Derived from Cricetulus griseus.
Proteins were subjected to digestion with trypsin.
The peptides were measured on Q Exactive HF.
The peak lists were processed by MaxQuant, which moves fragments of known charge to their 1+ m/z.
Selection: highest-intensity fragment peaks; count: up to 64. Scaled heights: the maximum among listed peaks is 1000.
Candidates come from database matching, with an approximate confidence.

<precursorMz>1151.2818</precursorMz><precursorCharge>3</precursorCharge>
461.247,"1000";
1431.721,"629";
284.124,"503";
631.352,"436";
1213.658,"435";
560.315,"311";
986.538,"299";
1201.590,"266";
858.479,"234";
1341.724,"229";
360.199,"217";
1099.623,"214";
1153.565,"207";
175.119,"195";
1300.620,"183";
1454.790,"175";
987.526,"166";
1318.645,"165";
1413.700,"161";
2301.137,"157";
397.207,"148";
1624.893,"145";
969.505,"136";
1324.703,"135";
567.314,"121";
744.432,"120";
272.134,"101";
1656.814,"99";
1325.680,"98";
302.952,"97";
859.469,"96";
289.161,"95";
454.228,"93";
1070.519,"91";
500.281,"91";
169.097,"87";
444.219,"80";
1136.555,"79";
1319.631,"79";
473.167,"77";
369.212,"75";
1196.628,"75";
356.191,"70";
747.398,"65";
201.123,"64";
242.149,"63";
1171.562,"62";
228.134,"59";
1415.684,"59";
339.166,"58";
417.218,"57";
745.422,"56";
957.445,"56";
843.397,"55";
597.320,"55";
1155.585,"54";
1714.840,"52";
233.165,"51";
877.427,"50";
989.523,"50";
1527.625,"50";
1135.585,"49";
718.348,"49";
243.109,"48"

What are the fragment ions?
y1 +R (175.119) | y2 +N (289.161) | y3 +A (360.199) | y4 +T (461.247) | y5 +V (560.315) | y6 +A (631.352) | y7 +L (744.432) | y8 +N (858.479) | y9 +Q (986.538) | y10 +L (1099.623) | y11 +N (1213.658) | y12 +Q (1341.724) | y13 +L (1454.790) | y15 +GL (1624.893) | b7 (843.397) | b8 +N (957.445) | b9 +L (1070.519) | b10 +T (1171.562) | b11 +F (1318.645) | b12 +L (1431.721) | b15 +PAD (1714.840) | y2-NH3 (272.134) | y4-NH3 (444.219) | y9-NH3 (969.505) | y11-NH3 (1196.628) | y12-NH3 (1324.703) | b10-H2O (1153.565) | b11-H2O (1300.620) | b12-H2O (1413.700) | internal PA (169.097) | internal LS (201.123) | internal NL (228.134) | internal LQ (242.149) | internal QN (243.109) | internal PAD (284.124) | internal LQN (356.191) | internal LPAD (397.207) | internal PADIG (454.228) | internal PADIGL (567.314)

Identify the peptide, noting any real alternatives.
YLDLSHNNLTFLPADIGLLQNLQNLAVTANR
Conf.: high

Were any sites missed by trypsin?
None present.

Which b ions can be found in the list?
b7, b8, b9, b10, b11, b12 and b15.

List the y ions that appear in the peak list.
y1, y2, y3, y4, y5, y6, y7, y8, y9, y10, y11, y12, y13 and y15.